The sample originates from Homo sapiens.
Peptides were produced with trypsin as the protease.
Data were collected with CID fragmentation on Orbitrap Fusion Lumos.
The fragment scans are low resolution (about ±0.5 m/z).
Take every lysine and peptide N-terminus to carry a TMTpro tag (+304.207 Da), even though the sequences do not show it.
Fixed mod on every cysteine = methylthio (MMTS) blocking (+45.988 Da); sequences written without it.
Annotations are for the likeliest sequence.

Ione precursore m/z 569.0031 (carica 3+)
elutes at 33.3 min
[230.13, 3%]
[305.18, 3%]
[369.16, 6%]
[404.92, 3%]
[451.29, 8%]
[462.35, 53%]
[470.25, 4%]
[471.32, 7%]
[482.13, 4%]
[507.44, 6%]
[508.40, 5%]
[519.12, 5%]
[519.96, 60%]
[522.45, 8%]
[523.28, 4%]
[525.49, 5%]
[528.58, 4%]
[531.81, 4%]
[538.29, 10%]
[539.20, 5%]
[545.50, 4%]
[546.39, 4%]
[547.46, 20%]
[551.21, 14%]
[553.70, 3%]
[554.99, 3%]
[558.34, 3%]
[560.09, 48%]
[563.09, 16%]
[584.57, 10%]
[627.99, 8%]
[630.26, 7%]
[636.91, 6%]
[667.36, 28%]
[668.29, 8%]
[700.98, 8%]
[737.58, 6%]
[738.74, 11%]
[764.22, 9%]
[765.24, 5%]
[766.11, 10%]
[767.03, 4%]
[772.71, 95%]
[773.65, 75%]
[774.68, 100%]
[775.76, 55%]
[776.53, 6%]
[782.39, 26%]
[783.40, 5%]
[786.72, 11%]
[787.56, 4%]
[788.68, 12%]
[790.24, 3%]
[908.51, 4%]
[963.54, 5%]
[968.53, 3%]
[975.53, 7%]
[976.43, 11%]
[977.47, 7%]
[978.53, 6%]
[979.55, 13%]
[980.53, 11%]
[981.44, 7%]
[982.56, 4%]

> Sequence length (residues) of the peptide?
It has 7 residues.

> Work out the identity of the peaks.
451.29 y1 +K; 538.29 y2 +S; 667.36 y3 +E; 782.39 y4 +D; 968.53 y6 +AD; 737.58 b1 +K; 462.35 b3(2+) +AD; 519.96 b4(2+) +D; 584.57 b5(2+) +E; 627.99 b6(2+) +S; 563.09 prec-H2O(3+); 668.29 y3+i; 783.40 y4+i

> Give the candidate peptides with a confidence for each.
KADDESK
Match confidence: 0.98

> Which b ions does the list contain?
b1, b3, b4, b5 and b6.

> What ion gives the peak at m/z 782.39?
Ion y4 is the peak at m/z 782.39: the last 4 residues (DESK), charge 1+.

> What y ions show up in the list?
y1, y2, y3, y4 and y6.